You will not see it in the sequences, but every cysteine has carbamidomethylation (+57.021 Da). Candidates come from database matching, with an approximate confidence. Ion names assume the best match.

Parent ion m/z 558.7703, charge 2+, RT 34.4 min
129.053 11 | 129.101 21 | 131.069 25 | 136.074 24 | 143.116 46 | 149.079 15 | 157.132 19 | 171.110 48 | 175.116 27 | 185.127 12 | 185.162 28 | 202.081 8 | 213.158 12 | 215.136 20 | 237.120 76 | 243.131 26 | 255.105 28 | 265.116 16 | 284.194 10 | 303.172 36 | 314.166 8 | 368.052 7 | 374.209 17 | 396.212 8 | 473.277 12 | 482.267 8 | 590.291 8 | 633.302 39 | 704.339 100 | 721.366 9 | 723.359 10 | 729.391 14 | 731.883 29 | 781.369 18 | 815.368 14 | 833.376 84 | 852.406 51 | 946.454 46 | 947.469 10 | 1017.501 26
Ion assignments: 175.116 y(1); 303.172 y(2); 781.369 y(6); 852.406 y(7); 265.116 b(2); 237.120 a(2); 136.074 Imm-Y
Match: TYASYLDQR (0.99)
Theoretical neutral mass: 1115.5247 Da; Error: +1.2 ppm; Matched intensity: 24%; Precursor neutral mass: 1115.526 Da
Likely interfering peptide: VALEACVQAR/2 at m/z 558.79, with 171.110 b(2); 284.194 b(3); 374.209 y(3); 473.277 y(4); 633.302 y(5); 704.339 y(6); 833.376 y(7); 946.454 y(8); 1017.501 y(9)

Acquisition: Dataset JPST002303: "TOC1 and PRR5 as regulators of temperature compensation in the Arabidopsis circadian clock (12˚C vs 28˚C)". The sample analysed here came from Arabidopsis thaliana. Proteins were cut into peptides with trypsin. These are HCD spectra acquired on Orbitrap Exploris 480.